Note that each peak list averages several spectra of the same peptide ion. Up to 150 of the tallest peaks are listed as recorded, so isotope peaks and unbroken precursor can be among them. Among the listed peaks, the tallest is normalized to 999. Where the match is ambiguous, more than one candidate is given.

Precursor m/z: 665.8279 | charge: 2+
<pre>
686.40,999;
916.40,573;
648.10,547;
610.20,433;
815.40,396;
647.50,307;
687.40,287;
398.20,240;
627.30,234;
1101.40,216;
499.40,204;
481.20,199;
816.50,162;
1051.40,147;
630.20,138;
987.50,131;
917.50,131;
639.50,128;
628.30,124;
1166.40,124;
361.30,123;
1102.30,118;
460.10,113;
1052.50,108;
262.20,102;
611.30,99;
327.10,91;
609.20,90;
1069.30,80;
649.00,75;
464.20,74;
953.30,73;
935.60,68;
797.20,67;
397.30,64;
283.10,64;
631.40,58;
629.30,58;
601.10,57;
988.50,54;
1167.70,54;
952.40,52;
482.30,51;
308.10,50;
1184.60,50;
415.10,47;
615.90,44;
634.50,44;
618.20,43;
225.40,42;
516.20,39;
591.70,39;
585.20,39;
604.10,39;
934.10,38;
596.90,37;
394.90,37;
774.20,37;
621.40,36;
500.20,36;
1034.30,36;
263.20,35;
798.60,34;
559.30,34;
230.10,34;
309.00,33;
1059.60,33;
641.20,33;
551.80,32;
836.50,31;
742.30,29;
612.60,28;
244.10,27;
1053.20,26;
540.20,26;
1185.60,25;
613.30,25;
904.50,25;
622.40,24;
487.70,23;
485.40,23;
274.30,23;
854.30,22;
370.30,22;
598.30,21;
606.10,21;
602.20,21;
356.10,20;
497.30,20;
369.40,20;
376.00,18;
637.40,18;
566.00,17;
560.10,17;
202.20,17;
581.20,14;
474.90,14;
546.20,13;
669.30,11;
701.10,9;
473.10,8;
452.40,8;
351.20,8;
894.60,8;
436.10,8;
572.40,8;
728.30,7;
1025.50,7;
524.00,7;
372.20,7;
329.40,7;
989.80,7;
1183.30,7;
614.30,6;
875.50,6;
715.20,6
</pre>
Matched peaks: 686.40 is y6, 916.40 is y8, 815.40 is y7, 687.40 is y6 iso1, 398.20 is b4-NH3, 627.30 is b6-H2O, 1101.40 is y10, 499.40 is b5-NH3, 816.50 is y7 iso1, 1051.40 is b10-H2O, 987.50 is y9, 917.50 is y8 iso1, 1166.40 is b11-H2O, 361.30 is y3, 1102.30 is y10 iso1, 460.10 is y4, 262.20 is y2, 327.10 is b3-NH3, 1069.30 is b10, 397.30 is b4-H2O, 988.50 is y9 iso1, 952.40 is b9-H2O, 415.10 is b4, 516.20 is b5, 500.20 is b5-NH3 iso1, 230.10 is b2, 742.30 is b7, 244.10 is y2-H2O, 854.30 is b8-NH3
First choice: QTNATEPEVVDK
Probability correct: 0.99
Lower-ranked matches: none close
PTMs: none | Share of listed intensity explained: 53% | Bond coverage: 9 of 11 | Taxon: Schizosaccharomyces pombe | Order taken from the database: Q1-T2, D11-K12

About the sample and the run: The sample was sourced from Schizosaccharomyces pombe. Tandem mass spectra were obtained by CID. The fragment scans are low resolution (about ±0.5 m/z).